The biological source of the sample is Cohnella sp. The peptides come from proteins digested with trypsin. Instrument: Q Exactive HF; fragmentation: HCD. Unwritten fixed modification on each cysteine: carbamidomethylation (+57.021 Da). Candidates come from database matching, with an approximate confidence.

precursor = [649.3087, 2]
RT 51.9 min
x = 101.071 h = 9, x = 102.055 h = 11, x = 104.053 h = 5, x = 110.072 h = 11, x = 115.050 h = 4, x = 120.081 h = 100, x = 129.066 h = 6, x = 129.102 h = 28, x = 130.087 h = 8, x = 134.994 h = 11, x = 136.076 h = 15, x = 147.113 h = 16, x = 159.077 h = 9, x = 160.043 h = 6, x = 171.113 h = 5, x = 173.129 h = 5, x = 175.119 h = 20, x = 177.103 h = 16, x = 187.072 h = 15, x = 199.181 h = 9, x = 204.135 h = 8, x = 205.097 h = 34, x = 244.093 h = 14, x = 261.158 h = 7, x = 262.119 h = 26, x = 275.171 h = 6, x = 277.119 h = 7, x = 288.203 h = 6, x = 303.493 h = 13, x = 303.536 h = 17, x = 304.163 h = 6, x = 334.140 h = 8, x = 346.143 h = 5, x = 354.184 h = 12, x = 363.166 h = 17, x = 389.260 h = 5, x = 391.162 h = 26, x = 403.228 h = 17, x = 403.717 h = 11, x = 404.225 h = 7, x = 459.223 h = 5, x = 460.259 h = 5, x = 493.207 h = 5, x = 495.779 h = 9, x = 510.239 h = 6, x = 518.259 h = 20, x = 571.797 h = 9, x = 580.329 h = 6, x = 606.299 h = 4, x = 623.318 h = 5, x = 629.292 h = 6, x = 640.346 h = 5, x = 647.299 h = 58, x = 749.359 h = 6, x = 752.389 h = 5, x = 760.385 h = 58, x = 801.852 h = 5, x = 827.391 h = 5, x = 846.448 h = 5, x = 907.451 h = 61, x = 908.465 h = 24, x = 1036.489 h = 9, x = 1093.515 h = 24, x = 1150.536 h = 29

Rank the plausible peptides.
FGGEFLEDVER [0.99]

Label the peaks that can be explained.
| m/z | ion |
|---|---|
| 120.081 | Imm-F |
| 907.451 | y7 |
| 760.385 | y6 |
| 647.299 | y5 |
| 205.097 | b2 |
| 1150.536 | y10 |
| 391.162 | b4 |
| 262.119 | b3 |
| 1093.515 | y9 |
| 175.119 | y1 |
| 518.259 | y4 |
| 403.228 | y3 |
| 363.166 | a4 |
| 177.103 | a2 |
| 187.072 | internal GE |
| 244.093 | internal GGE |
| 102.055 | Imm-E |
| 1036.489 | y8 |
| 159.077 | internal GE-CO |
| 334.140 | internal GEF |
| 277.119 | internal EF |
| 261.158 | internal FL |
| 304.163 | y2 |
| 510.239 | y8-NH3^2 |
| 629.292 | y5-H2O |
| 115.050 | internal GG |